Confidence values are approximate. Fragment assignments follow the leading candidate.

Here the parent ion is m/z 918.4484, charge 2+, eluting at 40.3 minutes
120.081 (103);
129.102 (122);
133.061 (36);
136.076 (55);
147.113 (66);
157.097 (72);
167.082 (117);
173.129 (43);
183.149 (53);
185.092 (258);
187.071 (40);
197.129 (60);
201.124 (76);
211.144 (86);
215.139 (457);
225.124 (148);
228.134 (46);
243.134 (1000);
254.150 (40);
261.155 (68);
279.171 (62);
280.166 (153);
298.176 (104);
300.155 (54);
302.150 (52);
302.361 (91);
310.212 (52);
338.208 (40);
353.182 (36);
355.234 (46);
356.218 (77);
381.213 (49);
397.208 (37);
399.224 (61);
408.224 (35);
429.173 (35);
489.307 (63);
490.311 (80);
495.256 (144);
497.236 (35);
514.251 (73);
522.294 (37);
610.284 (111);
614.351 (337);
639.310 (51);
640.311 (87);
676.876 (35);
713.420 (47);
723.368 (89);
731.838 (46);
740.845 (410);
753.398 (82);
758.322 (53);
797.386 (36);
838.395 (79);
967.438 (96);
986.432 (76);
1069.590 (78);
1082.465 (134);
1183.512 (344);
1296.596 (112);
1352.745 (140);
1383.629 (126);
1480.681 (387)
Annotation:
147.113 y1
261.155 y2
408.224 y3
495.256 y4
610.284 y5
723.368 y6
838.395 y7
967.438 y8
1082.465 y9
1183.512 y10
1296.596 y11
1383.629 y12
1480.681 y13
740.845 y13 2+
797.386 y14 2+
243.134 b2
356.218 b3
129.102 y1-H2O
731.838 y13-H2O 2+
225.124 b2-H2O
338.208 b3-H2O
522.294 b5-H2O
215.139 a2
157.097 internal-PS-CO
167.082 internal-PS-H2O
173.129 internal-SI-CO
183.149 internal-IP-CO
185.092 internal-PS
201.124 internal-SI
211.144 internal-IP
280.166 internal-IPS-H2O
298.176 internal-IPS
399.224 internal-PSIT
514.251 internal-PSITD
120.081 imm(F)
What it could be:
1. ELIPSITDEDIDSFNK | 99%
Modified residues: none
Precursor mass error: -0.8 ppm
Explained intensity: 73%
Cleavages seen: 14 of 15
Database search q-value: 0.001
Protein match: Peptidoglycan D,D-transpeptidase MrdA (penA, A0A378K5M3)
Location: 107-122
Precursor neutral mass: 1834.882 Da

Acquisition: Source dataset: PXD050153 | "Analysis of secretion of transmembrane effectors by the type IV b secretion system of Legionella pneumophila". In terms of species, the sample is from Legionella pneumophila. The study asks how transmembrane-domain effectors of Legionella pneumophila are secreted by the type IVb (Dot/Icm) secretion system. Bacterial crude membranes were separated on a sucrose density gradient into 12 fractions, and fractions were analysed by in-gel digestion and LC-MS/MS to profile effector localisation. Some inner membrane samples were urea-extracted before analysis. The protein sample was treated with trypsin for digestion. MS2 spectra: HCD, acquired on Q Exactive.